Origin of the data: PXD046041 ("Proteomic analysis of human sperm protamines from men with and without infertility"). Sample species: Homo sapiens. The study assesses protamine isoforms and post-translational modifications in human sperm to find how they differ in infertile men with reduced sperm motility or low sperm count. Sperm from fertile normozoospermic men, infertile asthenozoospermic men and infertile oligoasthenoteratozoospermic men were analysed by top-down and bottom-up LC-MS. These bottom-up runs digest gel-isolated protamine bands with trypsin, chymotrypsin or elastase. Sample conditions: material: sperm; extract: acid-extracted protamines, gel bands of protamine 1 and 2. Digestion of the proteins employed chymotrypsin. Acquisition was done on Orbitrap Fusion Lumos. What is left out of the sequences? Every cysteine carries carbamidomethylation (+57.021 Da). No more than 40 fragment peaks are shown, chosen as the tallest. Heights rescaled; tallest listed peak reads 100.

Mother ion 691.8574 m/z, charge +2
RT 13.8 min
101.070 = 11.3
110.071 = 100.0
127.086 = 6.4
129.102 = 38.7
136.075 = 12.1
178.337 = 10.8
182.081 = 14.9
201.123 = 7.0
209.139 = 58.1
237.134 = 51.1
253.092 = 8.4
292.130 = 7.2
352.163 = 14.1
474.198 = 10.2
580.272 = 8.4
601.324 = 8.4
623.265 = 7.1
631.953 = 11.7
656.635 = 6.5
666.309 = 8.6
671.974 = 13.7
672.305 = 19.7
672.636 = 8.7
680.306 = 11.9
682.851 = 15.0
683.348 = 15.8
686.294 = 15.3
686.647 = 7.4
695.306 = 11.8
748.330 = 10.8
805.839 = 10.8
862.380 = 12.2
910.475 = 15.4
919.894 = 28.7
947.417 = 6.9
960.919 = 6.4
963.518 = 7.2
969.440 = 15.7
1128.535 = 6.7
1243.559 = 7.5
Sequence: KSKGSFSIQHTY
P(correct): 30%
Precursor neutral mass: 1381.700 Da
Assigned peaks:
immonium H	110.07
precursor-NH3^2	683.35
precursor-H2O^2	682.85
y(1)	182.08
immonium Y	136.08
immonium Q	101.07
b(11)^2	601.32
b(9)	963.52
GSF internal	292.13